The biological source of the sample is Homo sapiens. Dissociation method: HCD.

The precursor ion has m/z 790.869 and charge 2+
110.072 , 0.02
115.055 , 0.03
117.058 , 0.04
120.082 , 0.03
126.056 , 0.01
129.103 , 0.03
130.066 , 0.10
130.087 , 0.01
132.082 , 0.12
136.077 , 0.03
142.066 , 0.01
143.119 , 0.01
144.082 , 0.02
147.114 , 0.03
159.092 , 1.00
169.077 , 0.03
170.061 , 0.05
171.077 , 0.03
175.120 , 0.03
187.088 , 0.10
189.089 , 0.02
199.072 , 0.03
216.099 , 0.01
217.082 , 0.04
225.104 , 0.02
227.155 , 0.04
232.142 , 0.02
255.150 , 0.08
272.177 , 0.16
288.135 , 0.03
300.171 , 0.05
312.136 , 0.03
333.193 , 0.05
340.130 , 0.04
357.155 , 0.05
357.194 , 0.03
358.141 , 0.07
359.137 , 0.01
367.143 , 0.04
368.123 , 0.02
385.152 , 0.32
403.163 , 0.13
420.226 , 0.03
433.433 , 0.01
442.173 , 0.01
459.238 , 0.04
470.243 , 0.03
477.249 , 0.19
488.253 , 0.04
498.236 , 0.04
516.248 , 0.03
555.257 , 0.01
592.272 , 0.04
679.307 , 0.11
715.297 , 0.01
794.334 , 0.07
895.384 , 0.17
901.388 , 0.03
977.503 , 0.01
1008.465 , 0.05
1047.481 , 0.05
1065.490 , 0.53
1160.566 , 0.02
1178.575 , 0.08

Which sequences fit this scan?
N(+0.98)TWIGLTDSDGSWK
Est. probability: 99%

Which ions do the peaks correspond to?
{"129.103": "y1-H2O", "130.087": "y1-NH3", "147.114": "y1", "159.092": "imm(W)", "189.089": "a2", "199.072": "b2-H2O", "217.082": "b2", "272.177": "int(WI-CO)", "288.135": "int(TW)", "300.171": "int(WI)", "333.193": "y2", "357.194": "int(WIG)", "385.152": "b3-H2O", "403.163": "b3", "420.226": "y3", "459.238": "y4-H2O", "477.249": "y4", "488.253": "a4", "498.236": "b4-H2O", "516.248": "b4", "555.257": "b5-H2O", "592.272": "y5", "679.307": "y6", "794.334": "y7", "895.384": "y8", "1008.465": "y9", "1047.481": "y10-H2O", "1065.490": "y10", "1160.566": "y11-H2O", "1178.575": "y11"}

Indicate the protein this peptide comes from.
Asialoglycoprotein receptor 2 (ASGR2, P07307), residues 232 to 245.

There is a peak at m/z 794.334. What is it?
m/z 794.334 represents y7, namely the last 7 residues (DSDGSWK), charge 1+.

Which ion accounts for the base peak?
The identity of the m/z 159.092 peak is imm(W): the immonium ion of tryptophan.